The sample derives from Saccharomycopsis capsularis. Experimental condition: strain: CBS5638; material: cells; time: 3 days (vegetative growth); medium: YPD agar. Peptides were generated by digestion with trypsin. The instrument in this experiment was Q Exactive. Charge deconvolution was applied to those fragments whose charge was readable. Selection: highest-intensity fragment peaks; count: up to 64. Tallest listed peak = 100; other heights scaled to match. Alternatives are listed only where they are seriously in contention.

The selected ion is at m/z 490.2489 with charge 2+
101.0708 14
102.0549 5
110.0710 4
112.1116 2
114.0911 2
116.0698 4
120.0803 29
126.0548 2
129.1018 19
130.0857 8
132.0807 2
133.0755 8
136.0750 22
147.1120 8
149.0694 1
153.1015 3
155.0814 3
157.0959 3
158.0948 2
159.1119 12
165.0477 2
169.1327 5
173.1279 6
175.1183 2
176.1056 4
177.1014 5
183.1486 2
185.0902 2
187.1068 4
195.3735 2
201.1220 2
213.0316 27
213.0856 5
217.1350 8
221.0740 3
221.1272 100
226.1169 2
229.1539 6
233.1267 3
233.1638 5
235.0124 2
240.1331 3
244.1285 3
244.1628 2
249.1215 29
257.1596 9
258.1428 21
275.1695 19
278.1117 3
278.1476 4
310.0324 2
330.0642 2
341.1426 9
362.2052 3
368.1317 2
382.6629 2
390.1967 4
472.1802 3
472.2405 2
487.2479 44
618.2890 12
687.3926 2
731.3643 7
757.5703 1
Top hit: TFIMPDQK [confident]
Formula: C44H70N10O13S; Calculated monoisotopic mass: 978.4845 Da; Explained intensity: 65%; Backbone bonds with an ion: 6 of 7; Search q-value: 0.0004; Protein: Amidophosphoribosyltransferase (DASC09_045760, A0AAV5QRS5); Measured neutral mass: 978.483 Da; Order not shown by the fragments: T1-F2
Ions assigned:
221.1272	a2
487.2479	y4
249.1215	b2
120.0803	F immonium
258.1428	y2-NH3
275.1695	y2
129.1018	y1-H2O
101.0708	Q immonium
618.2890	y5
341.1426	PDQ internal
257.1596	y2-H2O
130.0857	y1-NH3
147.1120	y1
731.3643	y6
213.0856	PD internal
390.1967	y3
362.2052	b3
244.1285	y4++
472.1802	MPDQ internal
185.0902	PD-CO internal